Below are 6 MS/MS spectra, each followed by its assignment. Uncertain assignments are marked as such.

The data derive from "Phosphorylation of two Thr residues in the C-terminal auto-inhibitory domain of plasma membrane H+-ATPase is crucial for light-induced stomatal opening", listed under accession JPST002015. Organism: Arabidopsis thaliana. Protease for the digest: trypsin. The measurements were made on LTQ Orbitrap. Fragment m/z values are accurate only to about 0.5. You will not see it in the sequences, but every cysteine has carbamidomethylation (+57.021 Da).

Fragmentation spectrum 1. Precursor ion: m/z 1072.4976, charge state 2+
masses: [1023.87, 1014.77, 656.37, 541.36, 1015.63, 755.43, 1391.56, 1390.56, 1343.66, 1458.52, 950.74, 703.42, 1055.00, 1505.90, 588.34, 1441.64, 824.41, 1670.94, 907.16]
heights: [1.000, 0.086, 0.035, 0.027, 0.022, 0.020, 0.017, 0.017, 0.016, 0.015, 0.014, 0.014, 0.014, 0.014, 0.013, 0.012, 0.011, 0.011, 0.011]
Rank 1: IRGVDDVS(+79.97)QEFDDLVAASK
Assignment confidence: very strong, 99%
Molecular formula: C88H143N24O36P
Calculated mass: 2142.9834 Da
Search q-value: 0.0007
Protein match: Sugar transport protein 1 (STP1, P23586)
Organism: Arabidopsis thaliana
Precursor neutral mass: 2142.981 Da
Order not shown by the fragments: I1-D5, S8-D12, L14-K19
What each peak is:
* 541.36 = b_5
* 588.34 = y_6
* 656.37 = b_6
* 703.42 = y_7
* 755.43 = b_7
* 824.41 = b_8-H3PO4
* 1023.87 = parent-H3PO4^2
* 1343.66 = b_12-H3PO4
* 1441.64 = b_12
* 1670.94 = b_15-H3PO4

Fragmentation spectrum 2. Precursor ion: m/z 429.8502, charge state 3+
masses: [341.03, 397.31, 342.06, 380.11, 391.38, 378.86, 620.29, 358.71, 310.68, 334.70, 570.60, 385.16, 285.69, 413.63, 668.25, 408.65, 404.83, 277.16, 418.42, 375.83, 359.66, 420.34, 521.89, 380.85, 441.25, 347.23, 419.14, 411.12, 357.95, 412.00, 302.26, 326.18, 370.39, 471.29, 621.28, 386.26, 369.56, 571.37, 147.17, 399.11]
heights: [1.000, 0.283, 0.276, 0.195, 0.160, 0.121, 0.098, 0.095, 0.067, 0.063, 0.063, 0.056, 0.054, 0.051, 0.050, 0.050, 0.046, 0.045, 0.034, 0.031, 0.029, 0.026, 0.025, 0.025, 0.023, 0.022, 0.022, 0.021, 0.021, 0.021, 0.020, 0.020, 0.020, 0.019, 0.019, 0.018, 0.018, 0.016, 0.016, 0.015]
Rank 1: S(+79.97)RSQEWSAEK
Assignment confidence: weak, 60%
Could also be: SRS(+79.97)QEWSAEK (very weak, 35%)
Precursor neutral mass: 1286.529 Da
What each peak is for the first candidate:
* 285.69 = b_5-H3PO4^2
* 310.68 = y_5^2
* 334.70 = b_5^2
* 347.23 = y_3
* 378.86 = b_6-H3PO4^2
* 397.31 = parent-H3PO4^3
* 411.12 = b_3
* 441.25 = b_4-H3PO4
* 620.29 = y_5
* 621.28 = y_5+i
* 668.25 = b_5

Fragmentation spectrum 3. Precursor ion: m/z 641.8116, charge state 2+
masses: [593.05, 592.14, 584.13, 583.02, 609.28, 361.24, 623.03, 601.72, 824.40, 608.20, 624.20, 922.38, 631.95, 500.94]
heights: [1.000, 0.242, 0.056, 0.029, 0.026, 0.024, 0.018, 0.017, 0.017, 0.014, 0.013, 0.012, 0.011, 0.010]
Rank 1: RLS(+79.97)LEQDVSR
Assignment confidence: weak, 60%
Could also be: none of these (weak, 40%)
Precursor neutral mass: 1281.609 Da
What each peak is:
* 361.24 = y_3
* 593.05 = parent-H3PO4^2
* 824.40 = b_7-H3PO4
* 922.38 = b_7

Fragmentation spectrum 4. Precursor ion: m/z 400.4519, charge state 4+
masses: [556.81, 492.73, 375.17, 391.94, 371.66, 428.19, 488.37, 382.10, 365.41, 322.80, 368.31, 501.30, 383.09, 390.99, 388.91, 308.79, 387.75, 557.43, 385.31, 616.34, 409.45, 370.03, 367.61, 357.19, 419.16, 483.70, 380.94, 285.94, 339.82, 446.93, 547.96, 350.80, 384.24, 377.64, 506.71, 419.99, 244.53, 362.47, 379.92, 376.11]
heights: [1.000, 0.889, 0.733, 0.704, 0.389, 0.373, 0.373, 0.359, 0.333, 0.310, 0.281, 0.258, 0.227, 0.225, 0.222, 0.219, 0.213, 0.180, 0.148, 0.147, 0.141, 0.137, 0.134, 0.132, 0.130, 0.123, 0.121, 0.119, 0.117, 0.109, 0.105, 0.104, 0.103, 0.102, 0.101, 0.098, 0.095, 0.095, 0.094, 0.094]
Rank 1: (+42.01)-M(+15.99)PSLEKS(+79.97)VTIISR
Assignment confidence: weak, 55%
Could also be: (+42.01)-M(+15.99)PSLEKSVT(+79.97)IISR (very weak, 30%); (+42.01)-M(+15.99)PS(+79.97)LEKSVTIISR (very weak, 5%)
Precursor neutral mass: 1597.778 Da
What each peak is for the first candidate:
* 371.66 = y_9^3
* 375.17 = y_3
* 428.19 = y_7^2
* 488.37 = y_4
* 492.73 = y_8^2
* 616.34 = b_5

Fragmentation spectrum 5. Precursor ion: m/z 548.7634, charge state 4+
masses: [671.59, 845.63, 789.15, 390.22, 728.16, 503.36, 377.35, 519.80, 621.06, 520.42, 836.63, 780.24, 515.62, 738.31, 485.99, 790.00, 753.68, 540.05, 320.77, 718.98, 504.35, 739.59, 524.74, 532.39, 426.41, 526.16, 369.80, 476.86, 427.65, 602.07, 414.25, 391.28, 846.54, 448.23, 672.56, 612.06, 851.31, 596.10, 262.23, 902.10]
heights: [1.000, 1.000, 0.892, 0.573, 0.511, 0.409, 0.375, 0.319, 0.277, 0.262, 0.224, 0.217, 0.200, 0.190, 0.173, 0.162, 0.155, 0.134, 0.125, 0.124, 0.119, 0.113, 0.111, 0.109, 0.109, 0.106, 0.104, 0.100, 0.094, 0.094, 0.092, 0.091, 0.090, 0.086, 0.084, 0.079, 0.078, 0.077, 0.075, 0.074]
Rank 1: TRSS(+79.97)PELTETHGEALLQSR
Assignment confidence: moderate, 70%
Could also be: TRS(+79.97)SPELTETHGEALLQSR (very weak, 15%); none of these (very weak, 15%)
Precursor neutral mass: 2191.024 Da
What each peak is for the first candidate:
* 262.23 = y_2
* 320.77 = b_6-H3PO4^2
* 369.80 = b_6^2
* 377.35 = b_7-H3PO4^2
* 390.22 = y_3
* 391.28 = y_3+i
* 414.25 = b_4-H3PO4 or y_11^3
* 426.41 = b_7^2
* 448.23 = y_12^3
* 476.86 = b_8^2
* 503.36 = y_4
* 504.35 = y_4+i
* 532.39 = b_9-H2O^2
* 621.06 = y_11^2
* 671.59 = y_12^2
* 728.16 = y_13^2
* 738.31 = b_6
* 753.68 = b_13^2
* 789.15 = b_14^2
* 836.63 = b_15-H2O^2
* 845.63 = b_15^2
* 851.31 = b_7
* 902.10 = b_16^2

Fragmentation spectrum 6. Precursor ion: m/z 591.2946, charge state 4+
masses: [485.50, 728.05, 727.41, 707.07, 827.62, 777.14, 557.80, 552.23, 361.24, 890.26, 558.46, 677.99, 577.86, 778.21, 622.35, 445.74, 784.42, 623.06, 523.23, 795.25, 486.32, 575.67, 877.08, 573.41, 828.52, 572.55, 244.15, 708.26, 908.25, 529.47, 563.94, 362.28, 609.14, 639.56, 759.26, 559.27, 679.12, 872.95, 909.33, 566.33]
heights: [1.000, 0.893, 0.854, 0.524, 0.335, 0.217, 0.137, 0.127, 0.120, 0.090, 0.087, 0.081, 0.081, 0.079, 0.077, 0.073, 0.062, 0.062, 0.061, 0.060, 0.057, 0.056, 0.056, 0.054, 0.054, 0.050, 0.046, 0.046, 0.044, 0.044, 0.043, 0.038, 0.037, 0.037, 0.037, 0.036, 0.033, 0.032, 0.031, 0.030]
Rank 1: DQSDYVSIPIEGPYKPPHYR selected as M+1
Assignment confidence: strong, 90%
Molecular formula: C108H157N27O33
Calculated mass: 2360.1437 Da
Precursor neutral mass: 2361.149 Da (M+1 peak)
Order not shown by the fragments: D1-Q2, D4-Y5, P9-I10, P13-R20
What each peak is:
* 244.15 = b_2
* 485.50 = y_12^3
* 529.47 = y_8^2
* 552.23 = y_14^3
* 557.80 = y_9^2
* 609.14 = b_5
* 622.35 = y_10^2
* 677.99 = y_17^3
* 707.07 = y_18^3
* 727.41 = y_12^2
* 777.14 = b_7-H2O
* 795.25 = b_7
* 827.62 = y_14^2
* 877.08 = y_15^2
* 890.26 = b_8-H2O
* 908.25 = b_8
* 909.33 = b_8+i